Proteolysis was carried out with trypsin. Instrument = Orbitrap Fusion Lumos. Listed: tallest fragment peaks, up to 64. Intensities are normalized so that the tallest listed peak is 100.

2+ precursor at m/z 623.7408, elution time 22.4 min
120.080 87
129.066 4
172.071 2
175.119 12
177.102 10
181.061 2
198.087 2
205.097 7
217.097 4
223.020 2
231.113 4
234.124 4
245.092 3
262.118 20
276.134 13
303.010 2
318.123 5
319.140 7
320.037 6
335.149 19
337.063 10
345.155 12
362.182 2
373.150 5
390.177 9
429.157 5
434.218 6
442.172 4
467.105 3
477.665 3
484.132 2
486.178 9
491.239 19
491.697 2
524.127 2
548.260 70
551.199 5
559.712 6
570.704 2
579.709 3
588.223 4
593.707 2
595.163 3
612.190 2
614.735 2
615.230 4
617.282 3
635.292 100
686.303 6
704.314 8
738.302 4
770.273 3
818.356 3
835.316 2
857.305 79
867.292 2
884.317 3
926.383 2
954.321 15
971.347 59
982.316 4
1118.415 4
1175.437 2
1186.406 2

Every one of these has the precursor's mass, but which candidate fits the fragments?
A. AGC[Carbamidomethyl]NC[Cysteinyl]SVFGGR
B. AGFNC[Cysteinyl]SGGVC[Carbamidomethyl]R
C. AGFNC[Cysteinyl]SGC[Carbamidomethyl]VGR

B, namely AGFNC[Cysteinyl]SGGVC[Carbamidomethyl]R.

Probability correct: 0.90
Peaks accounted for: y1 +R 175.119, y2 +C[Carbamidomethyl] 335.149, y3 +V 434.218, y4 +G 491.239, y5 +G 548.260, y6 +S 635.292, y7 +C[Cysteinyl] 857.305, y7++ 429.157, y8 +N 971.347, y8++ 486.178, y9 +F 1118.415, y9++ 559.712, y10 +G 1175.437, y10++ 588.223, b2 +AG 129.066, b3 +F 276.134, b4 +N 390.177, b5 +C[Cysteinyl] 612.190, y2-NH3 318.123, y6-H2O 617.282, y8-NH3 954.321, y8-NH3++ 477.665, y9-NH3++ 551.199, y10-NH3++ 579.709, b4-NH3 373.150, b5-NH3 595.163, a4 362.182, precursor-H2O++ 614.735, precursor-NH3++ 615.230, internal GF-CO 177.102, internal GF 205.097, internal FN-CO 234.124, internal FN 262.118, internal GFN 319.140, internal NC[Cysteinyl] 337.063, internal FNC[Cysteinyl] 484.132, imm. F 120.080